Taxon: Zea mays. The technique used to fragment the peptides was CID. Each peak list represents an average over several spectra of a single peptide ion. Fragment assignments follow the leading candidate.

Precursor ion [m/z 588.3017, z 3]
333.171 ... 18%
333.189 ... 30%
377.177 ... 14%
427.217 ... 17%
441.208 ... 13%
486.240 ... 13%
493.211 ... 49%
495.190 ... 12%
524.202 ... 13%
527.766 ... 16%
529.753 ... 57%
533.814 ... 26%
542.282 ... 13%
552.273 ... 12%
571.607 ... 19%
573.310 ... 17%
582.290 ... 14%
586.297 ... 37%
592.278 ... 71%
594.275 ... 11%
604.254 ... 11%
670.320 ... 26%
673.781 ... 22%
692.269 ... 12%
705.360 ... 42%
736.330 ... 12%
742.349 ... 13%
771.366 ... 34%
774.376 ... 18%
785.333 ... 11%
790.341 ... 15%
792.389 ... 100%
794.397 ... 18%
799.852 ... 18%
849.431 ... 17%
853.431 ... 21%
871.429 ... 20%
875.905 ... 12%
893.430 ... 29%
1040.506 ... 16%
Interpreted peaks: y4 = 493.211 | y5 = 592.278 | y6 = 705.360 | y7 = 792.389 | y8 = 893.430 | b5 = 670.320 | b6 = 771.366 | b8 2+ = 486.240 | b9 2+ = 529.753 | b10 2+ = 586.297 | y7-H2O = 774.376 | b6-H2O 2+ = 377.177 | b9-H2O = 1040.506 | p-H2O 3+ = 582.290
Likeliest peptide: KQHFETVTSLVC[+57.0215]ASR (0.99)
Mods: carbamidomethylation on C12; Formula: C75H123N23O24S; Share of listed intensity explained: 55%; Cleavages seen: 7 of 14; Order not fixed by the main ion series: K1-E5, C12-R15